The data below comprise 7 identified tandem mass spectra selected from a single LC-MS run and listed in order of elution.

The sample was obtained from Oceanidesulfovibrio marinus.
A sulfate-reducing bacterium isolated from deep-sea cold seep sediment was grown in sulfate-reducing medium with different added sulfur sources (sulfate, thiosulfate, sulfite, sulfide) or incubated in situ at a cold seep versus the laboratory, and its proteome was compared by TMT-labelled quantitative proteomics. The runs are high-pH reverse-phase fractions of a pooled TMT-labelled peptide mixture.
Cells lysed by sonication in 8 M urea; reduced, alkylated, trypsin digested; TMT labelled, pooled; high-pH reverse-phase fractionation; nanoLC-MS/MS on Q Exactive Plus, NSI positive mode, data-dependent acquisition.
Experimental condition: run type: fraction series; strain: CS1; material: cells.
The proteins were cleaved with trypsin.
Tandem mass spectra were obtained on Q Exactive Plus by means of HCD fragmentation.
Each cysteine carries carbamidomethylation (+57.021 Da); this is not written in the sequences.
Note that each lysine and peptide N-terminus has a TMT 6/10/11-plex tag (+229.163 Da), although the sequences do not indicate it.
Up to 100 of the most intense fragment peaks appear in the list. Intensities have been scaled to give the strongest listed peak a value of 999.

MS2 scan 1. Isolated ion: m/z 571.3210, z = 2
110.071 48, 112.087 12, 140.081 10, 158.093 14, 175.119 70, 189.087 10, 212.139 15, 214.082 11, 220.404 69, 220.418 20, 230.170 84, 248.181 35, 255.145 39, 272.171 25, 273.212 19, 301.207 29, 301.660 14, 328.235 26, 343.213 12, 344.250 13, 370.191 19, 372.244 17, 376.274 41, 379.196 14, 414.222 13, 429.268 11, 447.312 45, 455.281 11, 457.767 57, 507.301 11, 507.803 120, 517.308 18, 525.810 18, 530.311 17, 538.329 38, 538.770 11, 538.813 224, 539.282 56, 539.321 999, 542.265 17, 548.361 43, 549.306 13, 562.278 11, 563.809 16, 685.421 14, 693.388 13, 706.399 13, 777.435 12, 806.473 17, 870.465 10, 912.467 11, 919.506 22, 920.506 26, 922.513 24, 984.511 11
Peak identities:
- 110.071: imm H
- 112.087: imm R-NH3
- 158.093: y1-NH3
- 175.119: y1
- 230.170: whole tag
- 255.145: y2-NH3
- 272.171: y2
- 273.212: a1
- 301.207: b1
- 344.250: a2
- 370.191: b5-H2O 2+
- 372.244: b2
- 379.196: b5 2+
- 455.281: b3-CH4SO
- 539.321: parent-CH4SO 2+
- 693.388: b5-CH4SO
- 706.399: y6-CH4SO
- 777.435: y7-CH4SO
- 806.473: b6-CH4SO
- 870.465: b6
Ranking: {"AAM(ox)HTLPR": 0.90}
Theoretical neutral mass: 1140.6277 Da
Explained intensity: 57%
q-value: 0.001

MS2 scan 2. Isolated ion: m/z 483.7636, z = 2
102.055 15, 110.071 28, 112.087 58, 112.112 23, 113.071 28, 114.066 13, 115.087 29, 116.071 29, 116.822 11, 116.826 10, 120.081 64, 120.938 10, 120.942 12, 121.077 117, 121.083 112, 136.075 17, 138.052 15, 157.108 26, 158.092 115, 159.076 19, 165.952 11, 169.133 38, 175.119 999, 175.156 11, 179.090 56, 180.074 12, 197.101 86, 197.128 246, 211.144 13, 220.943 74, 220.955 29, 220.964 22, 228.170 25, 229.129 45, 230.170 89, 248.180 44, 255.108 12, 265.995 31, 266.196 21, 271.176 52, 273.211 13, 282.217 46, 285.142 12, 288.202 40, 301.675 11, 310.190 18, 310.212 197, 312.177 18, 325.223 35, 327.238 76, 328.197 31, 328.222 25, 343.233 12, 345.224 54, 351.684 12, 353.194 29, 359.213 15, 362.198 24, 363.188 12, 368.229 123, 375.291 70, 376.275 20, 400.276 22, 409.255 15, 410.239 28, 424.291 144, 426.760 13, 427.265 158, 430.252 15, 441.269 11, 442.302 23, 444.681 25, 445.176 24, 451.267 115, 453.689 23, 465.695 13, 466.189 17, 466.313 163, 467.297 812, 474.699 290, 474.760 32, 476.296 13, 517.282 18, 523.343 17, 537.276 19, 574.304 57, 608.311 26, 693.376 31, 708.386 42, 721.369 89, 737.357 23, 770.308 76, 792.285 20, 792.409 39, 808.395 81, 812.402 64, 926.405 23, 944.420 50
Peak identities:
- 102.055: imm E
- 112.087: imm R-NH3
- 120.081: imm F
- 157.108: y1-H2O
- 158.092: y1-NH3
- 175.119: y1
- 229.129: y2-NH3
- 230.170: whole tag
- 359.213: b1
- 430.252: b2
- 474.760: parent-H2O 2+
- 517.282: b3
- 537.276: y5
- 574.304: b4
- 608.311: y6
- 693.376: a5
- 721.369: b5
- 792.409: b6
Ranking: {"EASGFAR": 0.98}
Theoretical neutral mass: 965.5133 Da
Explained intensity: 28%
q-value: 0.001
Protein: Single-stranded-DNA-specific exonuclease RecJ (recJ, A0A6P1ZB21)
Residues: 278-284

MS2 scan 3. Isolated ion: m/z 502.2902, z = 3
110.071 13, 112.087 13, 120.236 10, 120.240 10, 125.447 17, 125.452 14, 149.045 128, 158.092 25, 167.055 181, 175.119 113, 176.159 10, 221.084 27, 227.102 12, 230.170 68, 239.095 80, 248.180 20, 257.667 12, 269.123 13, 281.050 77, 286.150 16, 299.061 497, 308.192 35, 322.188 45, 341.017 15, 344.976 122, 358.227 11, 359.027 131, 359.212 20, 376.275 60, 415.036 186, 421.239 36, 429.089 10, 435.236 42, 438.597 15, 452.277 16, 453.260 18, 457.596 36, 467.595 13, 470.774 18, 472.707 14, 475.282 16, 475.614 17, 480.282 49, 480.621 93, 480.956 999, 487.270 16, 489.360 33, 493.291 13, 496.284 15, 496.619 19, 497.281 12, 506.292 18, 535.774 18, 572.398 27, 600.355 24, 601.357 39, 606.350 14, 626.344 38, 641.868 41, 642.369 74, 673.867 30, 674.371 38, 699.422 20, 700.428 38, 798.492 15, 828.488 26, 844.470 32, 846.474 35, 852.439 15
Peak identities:
- 112.087: imm R-NH3
- 230.170: whole tag
- 257.667: b2 2+
- 322.188: b3 2+
- 358.227: b1
- 376.275: y1
- 435.236: b5 2+
- 480.956: parent-CH4SO 3+
- 489.360: y2
- 496.284: parent-H2O 3+
- 496.619: parent-H2O 3+ iso1
- 572.398: y3-CH4SO
- 626.344: b3-NH3
- 798.492: y5-CH4SO
- 844.470: y5-H2O
- 852.439: b5-NH3
Ranking: {"QREPEM(ox)LK": 0.90}
Theoretical neutral mass: 1503.8485 Da
Explained intensity: 36%
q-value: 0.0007
Protein: Isoleucine--tRNA ligase (ileS, A0A6P1ZMJ1)
Residues: 23-30

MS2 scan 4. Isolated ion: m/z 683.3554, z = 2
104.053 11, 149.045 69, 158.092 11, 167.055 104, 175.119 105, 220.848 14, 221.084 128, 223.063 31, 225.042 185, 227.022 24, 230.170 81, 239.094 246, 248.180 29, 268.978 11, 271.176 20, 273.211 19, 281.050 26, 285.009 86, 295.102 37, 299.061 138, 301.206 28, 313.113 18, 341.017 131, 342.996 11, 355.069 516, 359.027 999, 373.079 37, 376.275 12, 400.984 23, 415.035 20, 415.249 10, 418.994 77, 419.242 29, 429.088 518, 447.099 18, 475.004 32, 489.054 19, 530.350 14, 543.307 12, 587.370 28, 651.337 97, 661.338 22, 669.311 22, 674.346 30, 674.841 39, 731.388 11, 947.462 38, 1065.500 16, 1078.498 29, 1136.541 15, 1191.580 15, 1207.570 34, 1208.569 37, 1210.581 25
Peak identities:
- 104.053: imm M
- 158.092: y1-NH3
- 175.119: y1
- 230.170: whole tag
- 271.176: y2-NH3
- 273.211: a1
- 301.206: b1
- 415.249: b2
- 419.242: y3
- 543.307: b3
- 674.346: parent-H2O 2+
- 674.841: parent-NH3 2+
- 731.388: b5
- 947.462: b7
- 1065.500: y9
- 1078.498: b8
- 1191.580: b9
Ranking: {"ANQTSSEMLR": 0.90}
Theoretical neutral mass: 1364.6921 Da
Explained intensity: 12%
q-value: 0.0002

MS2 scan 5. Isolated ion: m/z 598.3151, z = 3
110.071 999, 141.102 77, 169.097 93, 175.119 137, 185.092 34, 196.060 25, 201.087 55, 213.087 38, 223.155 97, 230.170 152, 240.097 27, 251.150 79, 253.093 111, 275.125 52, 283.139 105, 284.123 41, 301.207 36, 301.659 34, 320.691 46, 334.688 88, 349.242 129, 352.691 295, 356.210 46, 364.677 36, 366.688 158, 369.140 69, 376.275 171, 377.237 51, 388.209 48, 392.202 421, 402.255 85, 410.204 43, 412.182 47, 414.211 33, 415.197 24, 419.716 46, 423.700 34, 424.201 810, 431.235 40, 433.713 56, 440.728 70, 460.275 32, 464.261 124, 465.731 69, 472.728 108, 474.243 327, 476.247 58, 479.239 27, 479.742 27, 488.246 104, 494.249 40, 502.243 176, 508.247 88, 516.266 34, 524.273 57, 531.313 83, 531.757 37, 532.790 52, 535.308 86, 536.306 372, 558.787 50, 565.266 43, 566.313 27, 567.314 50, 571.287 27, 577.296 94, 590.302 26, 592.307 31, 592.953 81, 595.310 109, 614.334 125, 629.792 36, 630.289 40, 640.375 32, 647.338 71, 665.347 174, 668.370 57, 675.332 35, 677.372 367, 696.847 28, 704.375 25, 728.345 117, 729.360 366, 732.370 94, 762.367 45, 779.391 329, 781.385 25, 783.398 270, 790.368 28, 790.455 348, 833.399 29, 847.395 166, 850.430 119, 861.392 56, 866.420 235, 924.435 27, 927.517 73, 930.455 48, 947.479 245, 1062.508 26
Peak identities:
- 110.071: imm H
- 175.119: y1
- 230.170: whole tag
- 301.207: b1
- 388.209: internal-HHI
- 402.255: b2
- 414.211: y4-NH3
- 431.235: y4
- 433.713: b6 2+
- 464.261: y8 2+
- 502.243: b7 2+
- 524.273: y9-NH3 2+
- 532.790: y9 2+
- 558.787: b8 2+
- 590.302: y10 2+
- 592.307: parent-H2O 3+
- 614.334: b4
- 677.372: y6
- 729.360: b5
- 790.455: y7
- 866.420: b6
- 927.517: y8
Ranking: {"ATPDDHHIVFNAAR": 0.99}
Theoretical neutral mass: 1791.9219 Da
Explained intensity: 33%
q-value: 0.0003
Protein: Tetratricopeptide repeat protein (DQK91_19970, A0A6P1ZDE5)
Residues: 177-190
Likely also present: FM(ox)AHDPANECK (3+, m/z 598.63): y1 376.275, y2 536.306, b3 595.310, y3 665.347, b4 732.370, y4 779.391, b5 847.395, y5 850.430, y6 947.479, y7 1062.508

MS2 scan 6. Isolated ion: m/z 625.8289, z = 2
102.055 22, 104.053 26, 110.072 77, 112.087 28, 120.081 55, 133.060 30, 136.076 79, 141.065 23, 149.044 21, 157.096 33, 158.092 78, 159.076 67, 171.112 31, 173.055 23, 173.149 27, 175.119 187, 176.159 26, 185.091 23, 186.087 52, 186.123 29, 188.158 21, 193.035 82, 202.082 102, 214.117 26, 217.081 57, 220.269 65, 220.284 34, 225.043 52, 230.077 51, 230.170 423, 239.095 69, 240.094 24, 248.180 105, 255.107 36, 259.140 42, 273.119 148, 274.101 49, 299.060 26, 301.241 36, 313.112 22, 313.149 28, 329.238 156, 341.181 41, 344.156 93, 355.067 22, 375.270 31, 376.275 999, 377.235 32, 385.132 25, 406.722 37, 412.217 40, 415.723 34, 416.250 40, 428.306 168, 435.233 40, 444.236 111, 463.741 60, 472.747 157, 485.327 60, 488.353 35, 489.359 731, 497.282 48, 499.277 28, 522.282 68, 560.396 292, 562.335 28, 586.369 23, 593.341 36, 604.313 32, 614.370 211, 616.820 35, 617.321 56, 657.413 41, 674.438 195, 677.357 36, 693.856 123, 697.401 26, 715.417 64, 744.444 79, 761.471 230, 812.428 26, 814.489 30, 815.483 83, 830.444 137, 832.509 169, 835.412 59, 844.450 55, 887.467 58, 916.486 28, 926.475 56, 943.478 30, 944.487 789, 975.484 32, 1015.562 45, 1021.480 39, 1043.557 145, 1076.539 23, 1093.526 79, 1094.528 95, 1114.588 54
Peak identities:
- 104.053: imm M
- 112.087: imm R-NH3
- 158.092: y1-NH3
- 175.119: y1
- 230.170: whole tag
- 259.140: y2-NH3
- 416.250: b1
- 616.820: parent-H2O 2+
- 617.321: b3
- 835.412: y8
- 844.450: b6
- 975.484: b7
- 1076.539: b8
Ranking: {"WSNIGGMTR": 0.90}
Theoretical neutral mass: 1249.6440 Da
Explained intensity: 12%
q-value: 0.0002

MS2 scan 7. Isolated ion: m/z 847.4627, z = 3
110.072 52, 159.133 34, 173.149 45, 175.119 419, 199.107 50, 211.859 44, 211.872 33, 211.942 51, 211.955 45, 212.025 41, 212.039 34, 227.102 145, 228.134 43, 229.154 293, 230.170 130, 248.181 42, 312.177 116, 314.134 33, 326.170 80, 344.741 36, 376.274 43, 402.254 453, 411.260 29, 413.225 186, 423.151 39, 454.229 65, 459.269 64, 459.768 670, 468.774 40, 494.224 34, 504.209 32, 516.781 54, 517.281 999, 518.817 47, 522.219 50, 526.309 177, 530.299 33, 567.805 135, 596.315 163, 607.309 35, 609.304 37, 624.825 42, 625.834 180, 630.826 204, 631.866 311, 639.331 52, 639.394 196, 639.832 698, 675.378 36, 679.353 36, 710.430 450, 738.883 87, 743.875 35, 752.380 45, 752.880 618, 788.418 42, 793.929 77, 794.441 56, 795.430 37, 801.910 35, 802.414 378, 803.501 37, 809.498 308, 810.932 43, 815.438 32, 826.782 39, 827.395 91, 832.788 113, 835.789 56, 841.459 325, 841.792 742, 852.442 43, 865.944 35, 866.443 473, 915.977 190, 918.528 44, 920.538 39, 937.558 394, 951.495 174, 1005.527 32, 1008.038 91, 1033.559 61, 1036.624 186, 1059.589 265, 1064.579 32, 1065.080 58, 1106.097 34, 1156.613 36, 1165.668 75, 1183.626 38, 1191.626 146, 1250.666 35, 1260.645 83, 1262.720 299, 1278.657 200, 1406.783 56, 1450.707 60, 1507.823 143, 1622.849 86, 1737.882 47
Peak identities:
- 110.072: imm H
- 175.119: y1
- 199.107: internal-PE-CO
- 227.102: internal-PE
- 228.134: internal-VQ
- 230.170: whole tag
- 312.177: y2
- 314.134: internal-SPE
- 326.170: internal-PEV
- 344.741: b2 2+
- 402.254: b3 2+
- 413.225: y3
- 454.229: internal-PEVQ
- 459.768: b4 2+
- 517.281: b5 2+
- 518.817: y9 2+
- 526.309: y4
- 567.805: b6 2+
- 596.315: b7 2+
- 630.826: b8-H2O 2+
- 631.866: y11 2+
- 639.394: y5
- 639.832: b8 2+
- 675.378: y12 2+
- 679.353: b9-H2O 2+
- 710.430: y6
- 743.875: b10-H2O 2+
- 752.880: b10 2+
- 802.414: b11 2+
- 803.501: b3
- 809.498: y7
- 841.459: parent-H2O 3+
- 841.792: parent-NH3 3+
- 866.443: b12 2+
- 915.977: b13 2+
- 918.528: b4
- 920.538: y8-NH3
- 937.558: y8
- 951.495: b14 2+
- 1008.038: b15 2+
- 1033.559: b5
- 1036.624: y9
- 1064.579: b16 2+
- 1065.080: b16 2+ iso1
- 1106.097: b17-H2O 2+
- 1165.668: y10
- 1183.626: b18 2+
- 1191.626: b7
- 1250.666: a8
- 1260.645: b8-H2O
- 1262.720: y11
- 1278.657: b8
- 1406.783: y13
- 1507.823: y14
- 1622.849: y15
- 1737.882: y16
Ranking: {"TKDDDTGSPEVQVALLTHR": 0.99}
Theoretical neutral mass: 2539.3648 Da
Explained intensity: 81%
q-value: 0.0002
Protein: Small ribosomal subunit protein uS15 (rpsO, A0A6P1ZGZ9)
Residues: 17-35